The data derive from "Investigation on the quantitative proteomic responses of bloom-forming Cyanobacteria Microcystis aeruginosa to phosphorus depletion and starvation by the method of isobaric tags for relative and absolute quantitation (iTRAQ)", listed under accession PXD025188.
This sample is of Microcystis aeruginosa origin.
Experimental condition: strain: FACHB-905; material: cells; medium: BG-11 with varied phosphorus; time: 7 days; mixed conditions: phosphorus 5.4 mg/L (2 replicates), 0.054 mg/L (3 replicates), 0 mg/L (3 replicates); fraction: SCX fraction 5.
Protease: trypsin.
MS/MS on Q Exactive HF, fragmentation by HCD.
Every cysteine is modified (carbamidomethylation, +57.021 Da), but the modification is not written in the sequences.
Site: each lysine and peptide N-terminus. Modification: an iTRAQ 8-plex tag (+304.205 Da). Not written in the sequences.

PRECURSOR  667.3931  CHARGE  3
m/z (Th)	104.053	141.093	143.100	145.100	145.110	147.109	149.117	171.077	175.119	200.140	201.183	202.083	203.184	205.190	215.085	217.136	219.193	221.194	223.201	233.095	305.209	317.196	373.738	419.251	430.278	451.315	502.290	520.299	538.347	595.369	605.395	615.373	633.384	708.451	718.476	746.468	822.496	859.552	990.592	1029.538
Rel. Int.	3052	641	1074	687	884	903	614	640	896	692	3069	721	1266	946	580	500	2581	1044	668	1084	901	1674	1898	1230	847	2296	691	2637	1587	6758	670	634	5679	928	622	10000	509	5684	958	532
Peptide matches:
1) NTLLIMTSNIGSK (95%)
Molecular formula: C73[13C]14H154N22[15N]2O26S; Backbone bonds with an ion: 11 of 12
Assignments: 746.468 b4, 595.369 y3, 859.552 b5, 633.384 b3, 104.053 Imm-M, 520.299 b2, 451.315 y1, 538.347 y2, 419.251 b1, 233.095 internal MT, 990.592 b6, 708.451 y4, 305.209 tag ion, 202.083 internal SN, 502.290 b2-H2O, 605.395 a3, 615.373 b3-H2O, 718.476 a4, 215.085 internal MT-H2O, 822.496 y5